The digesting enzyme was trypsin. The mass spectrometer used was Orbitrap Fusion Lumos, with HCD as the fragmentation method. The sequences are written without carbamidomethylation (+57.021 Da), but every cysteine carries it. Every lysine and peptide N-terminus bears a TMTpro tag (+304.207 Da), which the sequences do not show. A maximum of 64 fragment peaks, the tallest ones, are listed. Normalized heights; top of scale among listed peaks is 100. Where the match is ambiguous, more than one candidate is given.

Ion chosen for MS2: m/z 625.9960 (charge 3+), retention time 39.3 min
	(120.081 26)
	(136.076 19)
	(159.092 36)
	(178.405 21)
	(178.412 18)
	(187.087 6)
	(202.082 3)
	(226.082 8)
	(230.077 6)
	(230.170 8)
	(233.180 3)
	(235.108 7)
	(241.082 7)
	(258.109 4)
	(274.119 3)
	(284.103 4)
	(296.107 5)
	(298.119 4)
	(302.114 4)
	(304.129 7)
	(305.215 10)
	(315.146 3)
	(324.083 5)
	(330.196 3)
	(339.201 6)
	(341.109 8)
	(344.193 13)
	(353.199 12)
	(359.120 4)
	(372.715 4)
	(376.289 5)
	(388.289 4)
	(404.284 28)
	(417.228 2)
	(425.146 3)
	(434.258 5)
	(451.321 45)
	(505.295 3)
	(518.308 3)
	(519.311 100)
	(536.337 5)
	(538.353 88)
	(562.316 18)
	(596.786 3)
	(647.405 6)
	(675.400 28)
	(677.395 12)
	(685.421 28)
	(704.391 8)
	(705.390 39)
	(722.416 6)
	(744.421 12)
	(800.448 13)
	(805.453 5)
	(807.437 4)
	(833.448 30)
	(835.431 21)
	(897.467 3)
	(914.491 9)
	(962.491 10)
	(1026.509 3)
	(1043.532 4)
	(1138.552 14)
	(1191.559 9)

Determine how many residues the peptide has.
10 residues.

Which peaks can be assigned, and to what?
451.321  y1
538.353  y2
685.421  y3
800.448  y4
914.491  y5
1043.532  y6
404.284  b1
519.311  b2
705.390  b3
833.448  b4
962.491  b5
1191.559  b7
897.467  y5-NH3
1026.509  y6-NH3
376.289  a1
677.395  a3
805.453  a4
202.082  ND-CO internal
230.077  ND internal
235.108  FS internal
258.109  QE internal
274.119  DW-CO internal
302.114  DW internal
315.146  WQ internal
341.109  END-H2O internal
359.120  END internal
120.081  imm. F
159.092  imm. W
305.215  cleaved tag

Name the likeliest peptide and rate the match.
VDWQENDFSK
Estimated probability: 99%